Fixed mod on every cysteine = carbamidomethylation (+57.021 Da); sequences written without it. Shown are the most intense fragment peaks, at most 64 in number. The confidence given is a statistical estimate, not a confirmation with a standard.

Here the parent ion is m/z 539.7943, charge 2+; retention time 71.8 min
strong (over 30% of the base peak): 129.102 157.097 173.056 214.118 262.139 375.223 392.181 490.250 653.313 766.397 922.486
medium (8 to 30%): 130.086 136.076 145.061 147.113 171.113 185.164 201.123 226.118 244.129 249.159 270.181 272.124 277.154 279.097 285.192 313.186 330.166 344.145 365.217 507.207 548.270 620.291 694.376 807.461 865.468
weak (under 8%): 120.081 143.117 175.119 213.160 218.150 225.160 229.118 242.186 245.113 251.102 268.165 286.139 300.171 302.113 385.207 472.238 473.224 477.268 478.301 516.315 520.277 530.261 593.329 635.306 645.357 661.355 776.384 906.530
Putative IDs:
  [Carbamyl]-LGVLYDLDK - 99%
Formula: C49H79N11O16
Bonds covered: 8 of 8
Peak identities:
- a1, 129.102
- y6, 766.397
- y5, 653.313
- b2, 214.118
- LYD internal, 392.181
- y4, 490.250
- y8, 922.486
- y2, 262.139
- y3, 375.223
- b1, 157.097
- y1, 147.113
- GVL internal, 270.181
- a3, 285.192
- YD internal, 279.097
- LY-CO internal, 249.159
- b3, 313.186
- YDLD internal, 507.207
- Imm-Y, 136.076
- DL-CO internal, 201.123
- y2-H2O, 244.129
- LY internal, 277.154
- DLD internal, 344.145
- VL-CO internal, 185.164
- y1-NH3, 130.086
- y7, 865.468
- DL internal, 229.118
- VL internal, 213.160
- y4-H2O, 472.238
- YD-CO internal, 251.102
- y5-H2O, 635.306
- y4-NH3, 473.224
- y2-NH3, 245.113

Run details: Species of origin: Homo sapiens. Conditions of this sample: clinical group: histologically normal; time: adult; material: CD4+ T cells; extract: basic reversed-phase peptide fractionation; method: basic reversed-phase fractionation, LTQ Orbitrap Elite; fraction: 24. Protein digestion was performed with trypsin. Fragmented using HCD.